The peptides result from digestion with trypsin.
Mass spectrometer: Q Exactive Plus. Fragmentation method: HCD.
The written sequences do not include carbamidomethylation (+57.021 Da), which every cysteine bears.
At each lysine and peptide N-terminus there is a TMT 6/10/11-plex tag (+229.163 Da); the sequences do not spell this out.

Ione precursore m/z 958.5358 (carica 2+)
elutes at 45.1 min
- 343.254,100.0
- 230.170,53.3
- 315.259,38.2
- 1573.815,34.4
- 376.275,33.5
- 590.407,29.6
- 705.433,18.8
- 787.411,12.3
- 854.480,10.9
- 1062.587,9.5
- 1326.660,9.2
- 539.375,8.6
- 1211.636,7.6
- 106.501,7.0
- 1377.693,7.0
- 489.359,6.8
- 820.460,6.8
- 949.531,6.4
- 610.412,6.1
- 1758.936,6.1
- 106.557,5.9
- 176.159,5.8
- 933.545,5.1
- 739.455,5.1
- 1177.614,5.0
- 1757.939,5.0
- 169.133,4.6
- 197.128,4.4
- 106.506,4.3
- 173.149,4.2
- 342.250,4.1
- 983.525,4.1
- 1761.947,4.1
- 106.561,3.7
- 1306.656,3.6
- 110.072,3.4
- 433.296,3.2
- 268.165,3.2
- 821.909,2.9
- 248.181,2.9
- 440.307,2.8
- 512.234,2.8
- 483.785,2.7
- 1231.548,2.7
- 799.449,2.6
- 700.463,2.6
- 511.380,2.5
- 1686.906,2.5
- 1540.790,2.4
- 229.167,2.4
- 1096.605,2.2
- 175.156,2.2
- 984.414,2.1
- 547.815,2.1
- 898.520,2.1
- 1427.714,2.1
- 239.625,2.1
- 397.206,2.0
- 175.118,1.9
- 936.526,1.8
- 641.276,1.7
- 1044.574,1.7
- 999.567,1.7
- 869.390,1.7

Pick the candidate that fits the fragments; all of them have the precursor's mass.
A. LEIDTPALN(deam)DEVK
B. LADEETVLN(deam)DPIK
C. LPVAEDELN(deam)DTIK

LPVAEDELN(deam)DTIK (C).

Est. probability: 0.99
Peak identities:
* 169.133 = internal PV-CO
* 197.128 = internal PV
* 230.170 = tag ion
* 268.165 = internal PVA
* 315.259 = a1
* 343.254 = b1
* 376.275 = y1
* 397.206 = internal PVAE
* 440.307 = b2
* 489.359 = y2
* 511.380 = a3
* 512.234 = internal PVAED
* 539.375 = b3
* 590.407 = y3
* 610.412 = b4
* 641.276 = internal PVAEDE
* 705.433 = y4
* 739.455 = b5
* 787.411 = y12++
* 820.460 = y5
* 854.480 = b6
* 933.545 = y6
* 949.531 = precursor-H2O++
* 983.525 = b7
* 1044.574 = y7-H2O
* 1062.587 = y7
* 1096.605 = b8
* 1177.614 = y8
* 1211.636 = b9
* 1306.656 = y9
* 1326.660 = b10
* 1377.693 = y10
* 1427.714 = b11
* 1540.790 = b12
* 1573.815 = y12